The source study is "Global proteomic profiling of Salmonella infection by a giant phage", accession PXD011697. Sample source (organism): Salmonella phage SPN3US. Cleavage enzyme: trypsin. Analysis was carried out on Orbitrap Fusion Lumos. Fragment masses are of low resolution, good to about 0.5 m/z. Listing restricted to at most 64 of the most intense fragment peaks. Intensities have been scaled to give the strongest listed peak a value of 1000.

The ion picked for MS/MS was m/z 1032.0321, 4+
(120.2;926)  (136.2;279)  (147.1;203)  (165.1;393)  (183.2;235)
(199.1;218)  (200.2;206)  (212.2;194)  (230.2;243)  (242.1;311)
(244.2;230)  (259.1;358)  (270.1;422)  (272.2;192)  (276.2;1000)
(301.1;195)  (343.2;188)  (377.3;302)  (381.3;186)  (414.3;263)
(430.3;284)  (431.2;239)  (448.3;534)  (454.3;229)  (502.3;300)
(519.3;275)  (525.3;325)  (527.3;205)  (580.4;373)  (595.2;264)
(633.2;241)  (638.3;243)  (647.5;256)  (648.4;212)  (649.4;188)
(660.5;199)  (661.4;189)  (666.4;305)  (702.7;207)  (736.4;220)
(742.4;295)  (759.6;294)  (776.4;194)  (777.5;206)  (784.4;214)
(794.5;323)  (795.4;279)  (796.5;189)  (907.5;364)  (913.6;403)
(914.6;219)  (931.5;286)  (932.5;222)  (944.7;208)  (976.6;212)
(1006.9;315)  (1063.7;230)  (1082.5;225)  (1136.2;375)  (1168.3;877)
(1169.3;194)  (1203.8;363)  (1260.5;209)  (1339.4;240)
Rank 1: FQTAFAQLADNLQSALAPILADHHFPAM(ox)LTAEQVSTLK [highly likely, 90%]
Modifications: oxidation on M28
Monoisotopic mass: 4124.1041 Da
Precursor mass error: -1.2 ppm
Bonds covered: 15 of 37
Neutral mass: 4124.099 Da
Residues the ladder does not order: F1-Q2, A4-F5, A9-Q13, S14-A15, I19-D22, H23-L29, T30-V34, S35-L37
Peak identities:
147.1,y1
448.3,y4
976.6,y9
913.6,y16++
1168.3,y21++
1203.8,y22++
1260.5,y23++
1339.4,y25++
276.2,b2
377.3,b3
595.2,b5
666.4,b6
794.5,b7
907.5,b8
944.7,b18++
777.5,b7-NH3
430.3,b4-H2O or y4-H2O
776.4,b7-H2O or y14++
120.2,immonium F